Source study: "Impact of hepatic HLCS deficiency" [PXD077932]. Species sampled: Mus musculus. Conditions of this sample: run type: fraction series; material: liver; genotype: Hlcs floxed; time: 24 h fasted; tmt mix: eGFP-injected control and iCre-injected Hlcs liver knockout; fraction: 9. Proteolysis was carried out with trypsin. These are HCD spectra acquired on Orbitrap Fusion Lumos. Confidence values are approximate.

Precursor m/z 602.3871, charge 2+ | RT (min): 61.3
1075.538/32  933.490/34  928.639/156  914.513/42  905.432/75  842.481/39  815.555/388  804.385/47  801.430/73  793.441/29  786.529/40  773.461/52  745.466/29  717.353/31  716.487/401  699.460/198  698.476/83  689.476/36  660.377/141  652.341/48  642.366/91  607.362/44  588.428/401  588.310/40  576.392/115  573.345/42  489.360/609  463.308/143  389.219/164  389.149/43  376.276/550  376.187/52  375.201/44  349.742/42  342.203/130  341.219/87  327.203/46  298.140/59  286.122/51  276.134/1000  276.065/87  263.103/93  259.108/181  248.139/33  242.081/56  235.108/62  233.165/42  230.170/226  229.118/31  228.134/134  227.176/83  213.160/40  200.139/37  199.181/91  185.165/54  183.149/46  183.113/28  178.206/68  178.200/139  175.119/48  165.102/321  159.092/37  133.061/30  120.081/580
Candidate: FQIVQVLK[TMT6plex]
Reliability: 0.99
PTMs: a TMT 6/10/11-plex tag on K8
Mass error: +0.6 ppm
Intensity explained: 65%
Cleavages seen: 6 of 7
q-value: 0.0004
Organism: Mus musculus
Measured neutral mass: 1202.760 Da
Order taken from the database: F1-Q2
Interpreted peaks: [(120.081, "imm. F"), (185.165, "int(IV-CO)"), (200.139, "int(VQ-CO)"), (213.160, "int(IV)"), (228.134, "int(VQ)"), (230.170, "tag ion"), (248.139, "a2"), (259.108, "b2-NH3"), (276.134, "b2"), (327.203, "int(VQV)"), (341.219, "int(QIV)"), (376.276, "y1"), (389.219, "b3"), (489.360, "y2"), (588.428, "y3"), (698.476, "y4-H2O"), (699.460, "y4-NH3"), (716.487, "y4"), (815.555, "y5"), (928.639, "y6")]